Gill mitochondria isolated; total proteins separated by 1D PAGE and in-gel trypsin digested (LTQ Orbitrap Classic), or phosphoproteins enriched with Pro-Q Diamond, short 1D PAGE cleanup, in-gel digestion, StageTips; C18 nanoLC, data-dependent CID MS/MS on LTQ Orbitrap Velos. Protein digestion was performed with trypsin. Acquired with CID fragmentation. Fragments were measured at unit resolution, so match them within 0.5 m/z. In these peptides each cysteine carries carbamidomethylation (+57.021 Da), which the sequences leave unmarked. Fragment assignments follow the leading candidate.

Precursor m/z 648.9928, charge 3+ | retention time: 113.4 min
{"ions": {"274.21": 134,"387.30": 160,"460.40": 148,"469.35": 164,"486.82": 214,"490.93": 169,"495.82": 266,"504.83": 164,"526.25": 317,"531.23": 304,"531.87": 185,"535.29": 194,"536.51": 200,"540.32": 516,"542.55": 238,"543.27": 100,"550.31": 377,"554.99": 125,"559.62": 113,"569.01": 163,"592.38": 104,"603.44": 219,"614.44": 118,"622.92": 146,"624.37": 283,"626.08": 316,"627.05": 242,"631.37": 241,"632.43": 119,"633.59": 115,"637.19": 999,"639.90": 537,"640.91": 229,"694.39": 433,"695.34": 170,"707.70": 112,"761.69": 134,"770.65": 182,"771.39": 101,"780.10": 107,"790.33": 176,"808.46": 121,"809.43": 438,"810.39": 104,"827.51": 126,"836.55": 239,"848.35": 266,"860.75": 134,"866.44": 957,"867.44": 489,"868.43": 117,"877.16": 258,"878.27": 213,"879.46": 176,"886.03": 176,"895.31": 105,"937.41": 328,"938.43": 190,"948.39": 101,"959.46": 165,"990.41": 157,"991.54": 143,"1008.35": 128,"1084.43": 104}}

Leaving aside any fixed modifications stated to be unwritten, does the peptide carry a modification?
No modifications to list.

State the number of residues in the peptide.
Length: 18 residues.

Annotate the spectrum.
274.21	y2 +VR
387.30	y3 +L
550.31	y4 +Y
637.19	y5 +S
694.39	y6 +G
809.43	y7 +D
866.44	y8 +G
937.41	y9 +A
469.35	y9++
526.25	y10++ +I
626.08	y12++ +LS
895.31	b8
504.83	b9++ +I
540.32	b10++ +A
569.01	b11++ +G
780.10	b15++
836.55	b16++ +L
886.03	b17++ +V
790.33	b7-H2O
531.23	b10-H2O++
827.51	b16-H2O++
808.46	b7 or y15++
810.39	y7 isotope
867.44	y8 isotope
938.43	y9 isotope

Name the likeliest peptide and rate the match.
EEADHLLSIAGDGSYLVR
P(correct): 99%

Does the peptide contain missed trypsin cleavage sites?
No missed sites.

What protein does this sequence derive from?
Beta-chimaerin (CGI_10028461, K1RDE8), residues 75 to 92.

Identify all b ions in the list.
b8, b9, b10, b11, b15, b16 and b17.